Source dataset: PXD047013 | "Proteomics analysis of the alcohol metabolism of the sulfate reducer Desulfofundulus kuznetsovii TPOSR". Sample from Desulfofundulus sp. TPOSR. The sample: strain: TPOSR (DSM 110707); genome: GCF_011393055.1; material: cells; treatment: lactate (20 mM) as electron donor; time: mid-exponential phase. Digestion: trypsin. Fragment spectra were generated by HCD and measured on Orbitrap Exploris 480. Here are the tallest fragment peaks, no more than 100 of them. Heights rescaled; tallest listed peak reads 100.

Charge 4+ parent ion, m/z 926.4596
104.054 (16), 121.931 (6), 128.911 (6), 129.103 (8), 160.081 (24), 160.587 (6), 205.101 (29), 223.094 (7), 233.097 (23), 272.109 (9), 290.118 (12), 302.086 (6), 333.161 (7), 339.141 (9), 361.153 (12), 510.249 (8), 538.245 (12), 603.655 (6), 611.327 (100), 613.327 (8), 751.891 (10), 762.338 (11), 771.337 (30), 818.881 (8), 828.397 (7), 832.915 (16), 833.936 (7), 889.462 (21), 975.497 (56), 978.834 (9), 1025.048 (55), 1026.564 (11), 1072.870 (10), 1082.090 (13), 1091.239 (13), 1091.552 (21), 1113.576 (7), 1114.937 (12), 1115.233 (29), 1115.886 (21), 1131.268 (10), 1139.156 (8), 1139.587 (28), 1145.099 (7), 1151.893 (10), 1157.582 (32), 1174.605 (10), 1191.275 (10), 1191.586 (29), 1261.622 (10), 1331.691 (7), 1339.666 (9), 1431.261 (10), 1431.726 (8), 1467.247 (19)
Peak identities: y5 = 611.33; y10^2+ = 613.33; y13^2+ = 832.92; y14^2+ = 889.46; y16^2+ = 975.50; y17^2+ = 1025.05; y20^2+ = 1174.61; y22^2+ = 1261.62; y27^2+ = 1467.25; y34^3+ = 1157.58; y35^3+ = 1191.28; b2 = 233.10; b3 = 290.12; b4 = 361.15; b18^2+ = 771.34; b3-H2O = 272.11; b18-H2O^2+ = 762.34; b19-H2O^2+ = 818.88; a2 = 205.10; a4 = 333.16; GSGH internal = 339.14; imm M = 104.05
Suggested sequence: MTGAAGSGHPGGSLSSADIVTALYFEVMRIDPQNPR
Est. probability: 0.90
Modifications: none; Monoisotopic mass: 3701.7930 Da; Precursor error: +4.4 ppm; Backbone bonds with an ion: 14 of 35; Protein match: Transketolase (SAMN02745219_00565, A0A1M6C1U9); Location: 23-58; Neutral mass: 3701.809 Da